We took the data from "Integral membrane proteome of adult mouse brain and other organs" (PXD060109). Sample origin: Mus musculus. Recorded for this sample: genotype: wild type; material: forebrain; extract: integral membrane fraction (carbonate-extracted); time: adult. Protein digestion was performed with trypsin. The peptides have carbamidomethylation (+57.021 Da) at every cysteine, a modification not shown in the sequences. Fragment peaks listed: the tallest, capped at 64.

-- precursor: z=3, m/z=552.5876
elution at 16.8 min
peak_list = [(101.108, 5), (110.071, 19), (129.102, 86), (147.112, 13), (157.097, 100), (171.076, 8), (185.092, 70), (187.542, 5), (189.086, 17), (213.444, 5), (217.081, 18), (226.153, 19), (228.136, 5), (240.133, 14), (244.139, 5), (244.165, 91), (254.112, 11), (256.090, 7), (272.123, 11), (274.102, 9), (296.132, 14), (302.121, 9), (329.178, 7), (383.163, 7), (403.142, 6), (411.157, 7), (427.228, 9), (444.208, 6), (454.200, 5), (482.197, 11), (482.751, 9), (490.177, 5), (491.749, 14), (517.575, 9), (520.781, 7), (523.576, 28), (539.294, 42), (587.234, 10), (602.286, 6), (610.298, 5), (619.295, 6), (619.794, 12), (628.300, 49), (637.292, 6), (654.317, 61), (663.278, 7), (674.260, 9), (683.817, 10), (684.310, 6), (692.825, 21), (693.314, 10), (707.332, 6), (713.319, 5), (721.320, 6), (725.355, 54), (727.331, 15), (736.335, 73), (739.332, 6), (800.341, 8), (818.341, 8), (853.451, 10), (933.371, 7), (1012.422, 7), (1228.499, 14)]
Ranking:
#1 SPSEGTDEKAN(deam)GTHPK: secure, 98%
Mods: deamidation on N11; Chemical formula: C67H106N20O29; Share of listed intensity explained: 79%; Protein: PH and SEC7 domain-containing protein 3 (Psd3, Q2PFD7); Location: 737-752; Species: Mus musculus; Precursor neutral mass: 1654.741 Da
Assignments:
* 101.108 = Imm-K
* 110.071 = Imm-H
* 129.102 = y1-H2O
* 147.112 = y1
* 157.097 = a2
* 185.092 = b2
* 189.086 = int. SE-CO
* 217.081 = int. SE
* 226.153 = y2-H2O
* 244.165 = y2
* 254.112 = b3-H2O
* 256.090 = int. SEG-H2O
* 272.123 = b3
* 274.102 = int. SEG
* 403.142 = int. EGTD
* 427.228 = y8^2+
* 444.208 = int. DEKA
* 482.751 = y9-H2O^2+
* 491.749 = y9^2+
* 523.576 = y15^3+
* 539.294 = y5
* 619.295 = y12-H2O^2+
* 628.300 = y12^2+
* 637.292 = y6-NH3
* 654.317 = y6
* 674.260 = b7
* 683.817 = y13-H2O^2+
* 684.310 = y13-NH3^2+
* 692.825 = y13^2+
* 725.355 = y7
* 727.331 = y14-H2O^2+
* 736.335 = y14^2+
* 853.451 = y8